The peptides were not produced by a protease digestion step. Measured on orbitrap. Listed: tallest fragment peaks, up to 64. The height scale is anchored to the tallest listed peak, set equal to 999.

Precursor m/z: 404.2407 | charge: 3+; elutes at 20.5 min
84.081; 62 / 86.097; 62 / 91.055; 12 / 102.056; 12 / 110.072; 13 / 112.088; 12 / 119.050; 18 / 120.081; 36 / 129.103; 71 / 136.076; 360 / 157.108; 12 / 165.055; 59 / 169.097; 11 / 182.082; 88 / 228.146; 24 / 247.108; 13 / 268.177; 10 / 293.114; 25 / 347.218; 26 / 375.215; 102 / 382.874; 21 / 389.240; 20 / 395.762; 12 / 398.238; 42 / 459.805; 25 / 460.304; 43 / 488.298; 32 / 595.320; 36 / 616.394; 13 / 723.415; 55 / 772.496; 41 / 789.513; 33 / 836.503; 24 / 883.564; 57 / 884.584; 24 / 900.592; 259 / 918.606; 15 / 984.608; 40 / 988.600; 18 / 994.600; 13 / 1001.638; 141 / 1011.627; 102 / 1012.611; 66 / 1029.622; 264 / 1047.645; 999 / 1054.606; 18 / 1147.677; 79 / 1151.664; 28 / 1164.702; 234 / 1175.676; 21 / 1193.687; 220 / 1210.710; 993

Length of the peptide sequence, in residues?
Length: 9 residues.

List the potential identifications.
- RAFLKRKEY [99%]

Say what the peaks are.
182.082: y1, 595.320: y4, 723.415: y5, 836.503: y6, 1054.606: y8, 228.146: b2, 375.215: b3, 488.298: b4, 616.394: b5, 772.496: b6, 900.592: b7, 1029.622: b8, 293.114: y2-H2O, 883.564: b7-NH3, 1011.627: b8-H2O, 1012.611: b8-NH3, 347.218: a3, 460.304: a4, 1001.638: a8, 398.238: p-H2O 3+, 1210.710: p, 84.081: immonium K-NH3, 86.097: immonium L/I, 102.056: immonium E, 112.088: immonium R-NH3, 120.081: immonium F, 136.076: immonium Y